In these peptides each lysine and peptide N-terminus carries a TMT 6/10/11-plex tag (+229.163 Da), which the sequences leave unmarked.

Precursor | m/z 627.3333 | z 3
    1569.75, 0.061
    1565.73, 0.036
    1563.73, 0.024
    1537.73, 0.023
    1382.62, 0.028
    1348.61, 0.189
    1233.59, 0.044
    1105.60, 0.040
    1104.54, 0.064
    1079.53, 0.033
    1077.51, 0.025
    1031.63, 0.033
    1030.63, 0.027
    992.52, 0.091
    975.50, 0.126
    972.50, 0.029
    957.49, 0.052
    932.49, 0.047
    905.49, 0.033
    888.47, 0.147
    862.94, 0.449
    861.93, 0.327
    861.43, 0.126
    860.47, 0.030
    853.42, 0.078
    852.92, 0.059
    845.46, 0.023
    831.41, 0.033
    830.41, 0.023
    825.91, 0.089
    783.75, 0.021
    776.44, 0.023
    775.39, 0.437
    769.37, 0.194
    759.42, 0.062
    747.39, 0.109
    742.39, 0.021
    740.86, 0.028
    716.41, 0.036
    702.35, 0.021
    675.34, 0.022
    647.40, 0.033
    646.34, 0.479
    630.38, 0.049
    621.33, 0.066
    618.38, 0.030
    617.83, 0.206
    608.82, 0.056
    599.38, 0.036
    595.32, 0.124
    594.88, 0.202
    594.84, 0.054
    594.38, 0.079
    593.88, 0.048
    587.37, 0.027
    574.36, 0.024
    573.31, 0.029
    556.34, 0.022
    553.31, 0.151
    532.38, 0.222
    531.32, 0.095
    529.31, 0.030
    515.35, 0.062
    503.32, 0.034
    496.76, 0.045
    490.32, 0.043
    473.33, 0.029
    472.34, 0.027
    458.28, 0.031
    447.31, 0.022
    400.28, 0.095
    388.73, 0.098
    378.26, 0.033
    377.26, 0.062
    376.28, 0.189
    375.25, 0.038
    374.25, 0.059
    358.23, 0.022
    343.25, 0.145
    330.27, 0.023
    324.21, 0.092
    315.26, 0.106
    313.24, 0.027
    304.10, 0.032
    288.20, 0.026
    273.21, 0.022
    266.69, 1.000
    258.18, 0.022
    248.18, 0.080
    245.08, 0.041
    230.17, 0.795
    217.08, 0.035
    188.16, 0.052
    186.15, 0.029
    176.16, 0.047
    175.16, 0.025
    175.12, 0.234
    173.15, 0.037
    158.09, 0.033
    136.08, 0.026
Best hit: SANWSLSEEDRK
How sure: very high, 99%
Monoisotopic mass: 1878.9841 Da
Neutral mass: 1878.978 Da
Order not shown by the fragments: S1-S5
Annotated peaks: 376.28 y1, 532.38 y2, 266.69 y2++, 647.40 y3, 324.21 y3++, 776.44 y4, 388.73 y4++, 905.49 y5, 992.52 y6, 496.76 y6++, 1105.60 y7, 553.31 y7++, 775.39 b5, 888.47 b6, 1104.54 b8, 1233.59 b9, 1348.61 b10, 515.35 y2-NH3, 258.18 y2-NH3++, 630.38 y3-NH3, 759.42 y4-NH3, 957.49 b7-H2O, 621.33 prec-H2O+++, 230.17 whole tag

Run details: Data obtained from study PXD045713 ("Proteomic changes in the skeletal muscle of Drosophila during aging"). Sample origin: Drosophila melanogaster. The peptides result from digestion with trypsin. Acquisition: HCD on Orbitrap Fusion.